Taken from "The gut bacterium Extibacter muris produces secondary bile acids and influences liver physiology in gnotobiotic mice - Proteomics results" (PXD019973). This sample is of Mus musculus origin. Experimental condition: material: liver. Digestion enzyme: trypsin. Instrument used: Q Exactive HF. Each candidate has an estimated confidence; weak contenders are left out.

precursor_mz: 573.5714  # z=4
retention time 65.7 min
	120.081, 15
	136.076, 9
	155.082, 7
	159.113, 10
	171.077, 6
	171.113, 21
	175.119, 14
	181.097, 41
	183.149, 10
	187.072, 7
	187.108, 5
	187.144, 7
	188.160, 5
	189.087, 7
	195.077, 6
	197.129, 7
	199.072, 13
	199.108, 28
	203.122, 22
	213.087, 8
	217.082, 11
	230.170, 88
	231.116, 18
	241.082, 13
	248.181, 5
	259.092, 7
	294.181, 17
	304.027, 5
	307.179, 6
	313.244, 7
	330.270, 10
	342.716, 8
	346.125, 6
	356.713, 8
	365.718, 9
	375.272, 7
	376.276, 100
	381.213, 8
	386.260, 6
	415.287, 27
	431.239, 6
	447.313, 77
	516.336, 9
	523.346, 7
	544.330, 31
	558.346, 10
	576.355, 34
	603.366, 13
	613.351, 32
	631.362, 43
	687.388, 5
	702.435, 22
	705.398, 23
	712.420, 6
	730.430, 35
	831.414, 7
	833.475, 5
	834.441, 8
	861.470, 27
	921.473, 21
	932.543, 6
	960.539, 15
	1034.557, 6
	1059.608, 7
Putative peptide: K(+229.16)GESVMVVPTLSEEEAK(+229.16)
Match probability: 0.98
Next best: none
Modified residues: a TMT 6/10/11-plex tag on K1 and a TMT 6/10/11-plex tag on K17
Calculated monoisotopic mass: 2290.2496 Da
Intensity explained: 85%
Measured neutral mass: 2290.256 Da
Order not fixed by the main ion series: K1-G2, P9-T10
Identified fragments: SV-CO internal (159.113) | PT-CO internal (171.113) | PT-H2O internal (181.097) | GE internal (187.072) | SV internal (187.108) | ES-CO internal (189.087) | VP internal (197.129) | ES-H2O internal (199.072) | PT internal (199.108) | VM-CO internal (203.122) | ES internal (217.082) | tag ion (230.170) | VM internal (231.116) | EE-H2O internal (241.082) | EE internal (259.092) | b_4-H2O²⁺ (307.179) | a_1 (330.270) | SEE internal (346.125) | b_5-H2O²⁺ (356.713) | b_5²⁺ (365.718) | y_1 (376.276) | b_2 (415.287) | b_6²⁺ (431.239) | y_2 (447.313) | a_3 (516.336) | b_3 (544.330) | y_3-H2O (558.346) | y_3 (576.355) | a_4 (603.366) | b_4-H2O (613.351) | b_4 (631.362) | y_4-H2O (687.388) | a_5 (702.435) | y_4 (705.398) | b_5-H2O (712.420) | b_5 (730.430) | a_6 (833.475) | y_5 (834.441) | b_6 (861.470) | y_6 (921.473) | a_7 (932.543) | b_7 (960.539) | y_7 (1034.557) | b_8 (1059.608)